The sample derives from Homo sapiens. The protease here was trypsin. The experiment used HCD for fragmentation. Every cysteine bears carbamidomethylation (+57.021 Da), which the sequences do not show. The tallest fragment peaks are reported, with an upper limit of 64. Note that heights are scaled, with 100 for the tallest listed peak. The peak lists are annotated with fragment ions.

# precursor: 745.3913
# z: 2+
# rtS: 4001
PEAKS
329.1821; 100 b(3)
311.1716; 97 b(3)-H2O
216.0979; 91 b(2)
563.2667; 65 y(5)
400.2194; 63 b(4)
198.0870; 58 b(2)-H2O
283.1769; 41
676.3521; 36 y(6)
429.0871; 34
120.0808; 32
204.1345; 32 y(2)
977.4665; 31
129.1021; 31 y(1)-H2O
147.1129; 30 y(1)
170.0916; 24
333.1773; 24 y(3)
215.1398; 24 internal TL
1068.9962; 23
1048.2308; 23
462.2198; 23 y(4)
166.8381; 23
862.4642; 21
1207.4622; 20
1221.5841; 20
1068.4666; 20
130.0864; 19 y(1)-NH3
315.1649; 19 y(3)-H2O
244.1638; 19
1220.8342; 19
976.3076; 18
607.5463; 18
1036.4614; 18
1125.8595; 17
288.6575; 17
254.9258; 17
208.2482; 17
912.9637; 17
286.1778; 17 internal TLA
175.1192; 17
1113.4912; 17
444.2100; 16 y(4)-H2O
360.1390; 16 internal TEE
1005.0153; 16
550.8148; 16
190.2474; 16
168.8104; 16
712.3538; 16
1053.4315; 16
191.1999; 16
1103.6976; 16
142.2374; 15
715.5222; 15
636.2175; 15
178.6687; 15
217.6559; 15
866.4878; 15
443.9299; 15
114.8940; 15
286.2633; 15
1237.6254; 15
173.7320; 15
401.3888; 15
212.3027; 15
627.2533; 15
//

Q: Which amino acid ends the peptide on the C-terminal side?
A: Lysine, K.

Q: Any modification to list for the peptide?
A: Yes. Reportable: carbamylation on the N-terminus.

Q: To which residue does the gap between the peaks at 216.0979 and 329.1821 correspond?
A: Here the gap is 113.0842, a match for leucine or isoleucine (L/I) with its residue mass of 113.0841.

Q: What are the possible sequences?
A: (carb)-ATLALDSVLTEEGK (prob. 0.99)

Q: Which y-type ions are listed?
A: y1, y2, y3, y4, y5 and y6.

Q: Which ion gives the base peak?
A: m/z: 329.1821 | Ion: b(3) | Description: the first 3 residues (ATL), charge 1+

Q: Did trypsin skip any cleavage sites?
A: No, none.